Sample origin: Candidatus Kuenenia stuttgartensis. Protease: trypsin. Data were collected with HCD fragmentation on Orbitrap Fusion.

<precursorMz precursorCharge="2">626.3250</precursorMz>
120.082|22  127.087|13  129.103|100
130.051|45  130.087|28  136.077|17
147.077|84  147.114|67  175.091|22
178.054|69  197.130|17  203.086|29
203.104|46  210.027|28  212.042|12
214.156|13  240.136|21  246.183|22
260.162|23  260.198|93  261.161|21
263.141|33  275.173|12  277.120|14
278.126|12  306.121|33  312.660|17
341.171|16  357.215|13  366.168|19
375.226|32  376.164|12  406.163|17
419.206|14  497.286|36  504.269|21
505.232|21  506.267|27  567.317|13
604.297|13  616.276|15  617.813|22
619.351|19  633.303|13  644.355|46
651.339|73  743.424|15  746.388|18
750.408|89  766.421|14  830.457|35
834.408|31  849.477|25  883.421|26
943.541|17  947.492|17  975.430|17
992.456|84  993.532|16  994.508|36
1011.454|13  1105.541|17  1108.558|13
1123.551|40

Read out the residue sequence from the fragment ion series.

The precursor is at m/z 626.3250, its charge is 2+, and its neutral mass is 1250.635 Da.

y fragments, read from the C-terminus, starting with one water and one proton (19.018):
y1 147.114: +128.096 = K
y2 260.198: +113.084 = L/I
y3 375.226: +115.028 = D
y4 506.267: +131.041 = M
y5 619.351: +113.084 = L/I
y6 766.421: +147.070 = F
y8 994.508: +228.087 = maybe M + P, or N + N; order not shown
y9 1123.551: +129.043 = E
Mass difference, last y ion to MH+: 128.09 = K

b series from the N-terminal end, starting value H+ (1.007):
b(n) 633.303: +632.296 = residues left unassigned
b(n) 746.388: +113.085 = L/I
b(n) 992.456: +246.068 = maybe D + M; order not shown
b(n) 1105.541: +113.085 = L/I
Remainder from the last b ion to MH+ minus water: 128.09 = K

These steps get as far as KE(228.087 Da)FLMDLK, leaving the gaps open. L stands for leucine or isoleucine, which have the same mass.

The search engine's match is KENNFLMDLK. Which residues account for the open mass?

NN weighs 228.086, for the gap of 228.087.
The whole peptide comes to 1250.633 Da, against 1250.635 measured.

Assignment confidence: very high, 99%
Marked peaks:
120.082: F immonium
129.103: y1-18
130.087: y1-17
147.114: y1
240.136: b2-18
260.198: y2
357.215: y3-18
375.226: y3
376.164: NNF internal
506.267: y4
616.276: b5-17
617.813: p-17^2+
619.351: y5
633.303: b5
746.388: b6
766.421: y6
975.430: b8-17
992.456: b8
994.508: y8
1105.541: b9
1123.551: y9